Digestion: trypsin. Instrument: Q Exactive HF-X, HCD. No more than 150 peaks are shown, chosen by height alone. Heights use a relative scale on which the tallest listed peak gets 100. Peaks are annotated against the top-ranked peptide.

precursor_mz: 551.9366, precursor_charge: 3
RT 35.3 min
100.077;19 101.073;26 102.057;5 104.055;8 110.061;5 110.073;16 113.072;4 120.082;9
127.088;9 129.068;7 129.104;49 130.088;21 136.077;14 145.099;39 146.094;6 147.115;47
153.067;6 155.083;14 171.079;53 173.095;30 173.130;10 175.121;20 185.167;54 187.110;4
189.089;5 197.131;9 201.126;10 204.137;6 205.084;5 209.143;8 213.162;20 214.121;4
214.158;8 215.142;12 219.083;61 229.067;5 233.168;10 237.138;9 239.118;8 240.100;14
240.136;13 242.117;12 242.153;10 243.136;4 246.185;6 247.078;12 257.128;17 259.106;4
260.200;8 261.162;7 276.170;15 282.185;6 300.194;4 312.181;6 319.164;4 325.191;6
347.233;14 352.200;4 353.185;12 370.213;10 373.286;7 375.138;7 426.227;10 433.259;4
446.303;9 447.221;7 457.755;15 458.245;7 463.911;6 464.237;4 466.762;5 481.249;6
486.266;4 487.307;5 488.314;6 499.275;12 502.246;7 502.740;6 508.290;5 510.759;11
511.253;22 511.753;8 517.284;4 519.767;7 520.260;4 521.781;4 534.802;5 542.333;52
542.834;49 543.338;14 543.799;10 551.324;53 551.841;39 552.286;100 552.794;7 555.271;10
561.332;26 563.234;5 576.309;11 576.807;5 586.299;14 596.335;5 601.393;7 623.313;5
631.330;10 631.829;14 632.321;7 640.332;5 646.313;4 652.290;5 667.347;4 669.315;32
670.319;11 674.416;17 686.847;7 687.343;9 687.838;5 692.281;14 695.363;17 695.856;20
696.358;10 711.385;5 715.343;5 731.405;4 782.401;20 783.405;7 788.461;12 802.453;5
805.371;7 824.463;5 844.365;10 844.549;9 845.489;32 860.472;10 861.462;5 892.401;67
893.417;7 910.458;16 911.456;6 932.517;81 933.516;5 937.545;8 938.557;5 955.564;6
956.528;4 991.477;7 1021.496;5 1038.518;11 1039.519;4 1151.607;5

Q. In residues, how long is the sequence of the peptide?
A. Residues: 13.

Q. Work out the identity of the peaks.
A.
* 175.12 = y1
* 312.18 = y2
* 426.23 = y3
* 555.27 = y4
* 669.32 = y5
* 782.40 = y6
* 910.46 = y7
* 1038.52 = y8
* 519.77 = y8++
* 1151.61 = y9
* 576.31 = y9++
* 640.33 = y10++
* 247.08 = b2
* 375.14 = b3
* 652.29 = y5-NH3
* 447.22 = y7-NH3++
* 1021.50 = y8-NH3
* 510.76 = y8-H2O++
* 511.25 = y8-NH3++
* 631.33 = y10-H2O++
* 631.83 = y10-NH3++
* 695.36 = y11-H2O++
* 695.86 = y11-NH3++
* 229.07 = b2-H2O
* 219.08 = a2
* 370.21 = int. QQI
* 101.07 = imm. Q
* 102.06 = imm. E
* 104.06 = imm. M
* 110.07 = imm. H
* 511.75 = y8-NH3++ isotope
* 576.81 = y9++ isotope
* 670.32 = y5 isotope
* 696.36 = y11-NH3++ isotope
* 783.41 = y6 isotope
* 911.46 = y7 isotope
* 1039.52 = y8 isotope

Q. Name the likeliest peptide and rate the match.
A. {"DMQQIQQLNENHR": "confident, 99%"}
Likely also present: ATSGNIDVTVK, 2+, precursor 552.81. Ions: y1 147.12, b2 173.10, y2 246.19, y3 347.23, y4 446.30, y5 561.33, y6 674.42, y7 788.46, y8 845.49, y9 932.52